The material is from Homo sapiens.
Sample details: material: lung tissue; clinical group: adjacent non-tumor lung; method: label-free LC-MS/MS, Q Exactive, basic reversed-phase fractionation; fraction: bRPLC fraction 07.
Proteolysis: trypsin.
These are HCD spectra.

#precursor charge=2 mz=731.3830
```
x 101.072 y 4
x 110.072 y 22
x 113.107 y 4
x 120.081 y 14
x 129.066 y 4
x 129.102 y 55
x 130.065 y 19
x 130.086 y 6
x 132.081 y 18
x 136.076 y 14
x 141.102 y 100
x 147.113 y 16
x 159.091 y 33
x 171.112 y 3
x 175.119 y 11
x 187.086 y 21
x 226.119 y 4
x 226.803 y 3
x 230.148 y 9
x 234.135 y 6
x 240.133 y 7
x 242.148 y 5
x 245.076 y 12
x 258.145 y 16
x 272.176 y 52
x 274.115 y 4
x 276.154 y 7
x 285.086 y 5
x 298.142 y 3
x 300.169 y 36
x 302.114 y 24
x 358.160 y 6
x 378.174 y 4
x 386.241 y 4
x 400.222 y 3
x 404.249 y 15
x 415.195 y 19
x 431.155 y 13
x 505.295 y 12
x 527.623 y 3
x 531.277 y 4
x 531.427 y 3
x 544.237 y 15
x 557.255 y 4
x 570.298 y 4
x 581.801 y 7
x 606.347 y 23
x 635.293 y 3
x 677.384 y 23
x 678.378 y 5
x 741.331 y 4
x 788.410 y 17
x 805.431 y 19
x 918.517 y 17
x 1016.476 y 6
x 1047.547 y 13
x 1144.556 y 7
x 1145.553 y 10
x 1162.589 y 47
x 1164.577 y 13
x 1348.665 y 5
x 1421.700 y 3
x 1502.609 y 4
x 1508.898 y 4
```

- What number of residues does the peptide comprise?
  A total of 12 residues.

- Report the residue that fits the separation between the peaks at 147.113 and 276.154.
  The spacing of 129.041 matches glutamate (E), whose residue mass is 129.043.

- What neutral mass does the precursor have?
  1460.751 Da, i.e. (m/z − 1.00728) × 2.

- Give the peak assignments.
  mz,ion
147.113,y1
276.154,y2
404.249,y3
505.295,y4
606.347,y5
677.384,y6
805.431,y7
918.517,y8
1162.589,y10
581.801,y10++
1348.665,y11
300.169,b2
415.195,b3
544.237,b4
129.102,y1-H2O
130.086,y1-NH3
258.145,y2-H2O
386.241,y3-H2O
788.410,y7-NH3
1145.553,y10-NH3
272.176,a2
230.148,int TK
242.148,int LQ
245.076,int DE
274.115,int WD-CO
302.114,int WD
358.160,int DEL
431.155,int WDE
101.072,immonium Q
159.091,immonium W

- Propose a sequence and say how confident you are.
  1) LWDELQATTKEK: 99%

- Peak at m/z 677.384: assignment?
  m/z 677.384 is due to y6, that is, the last 6 residues (ATTKEK), charge 1+.